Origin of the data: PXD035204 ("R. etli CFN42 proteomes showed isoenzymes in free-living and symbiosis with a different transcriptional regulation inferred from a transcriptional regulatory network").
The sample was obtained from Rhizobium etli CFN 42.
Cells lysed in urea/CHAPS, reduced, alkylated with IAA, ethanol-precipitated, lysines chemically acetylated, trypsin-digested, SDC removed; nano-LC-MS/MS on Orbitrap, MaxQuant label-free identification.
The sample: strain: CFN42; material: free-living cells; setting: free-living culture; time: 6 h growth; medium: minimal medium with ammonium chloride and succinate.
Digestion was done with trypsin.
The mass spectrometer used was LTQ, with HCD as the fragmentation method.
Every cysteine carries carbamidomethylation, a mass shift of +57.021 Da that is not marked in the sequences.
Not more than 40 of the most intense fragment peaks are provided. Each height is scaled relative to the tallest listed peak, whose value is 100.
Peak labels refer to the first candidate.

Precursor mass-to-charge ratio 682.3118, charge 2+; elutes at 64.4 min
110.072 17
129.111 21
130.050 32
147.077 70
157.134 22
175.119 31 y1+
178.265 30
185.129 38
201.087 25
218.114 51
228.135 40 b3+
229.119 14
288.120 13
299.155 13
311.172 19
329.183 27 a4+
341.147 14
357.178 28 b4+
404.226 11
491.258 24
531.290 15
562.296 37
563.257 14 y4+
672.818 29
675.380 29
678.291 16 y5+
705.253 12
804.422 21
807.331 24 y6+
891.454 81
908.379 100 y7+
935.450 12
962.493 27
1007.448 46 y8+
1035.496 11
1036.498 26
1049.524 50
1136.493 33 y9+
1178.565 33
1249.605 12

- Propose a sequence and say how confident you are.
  {"AGVEVTEDEMQR": "confident"}

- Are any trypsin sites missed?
  Zero.

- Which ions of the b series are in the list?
  b3 and b4.

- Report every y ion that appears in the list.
  y1, y4, y5, y6, y7, y8 and y9.

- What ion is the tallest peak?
  That peak, m/z 908.379, is y7+: the last 7 residues (TEDEMQR), charge 1+.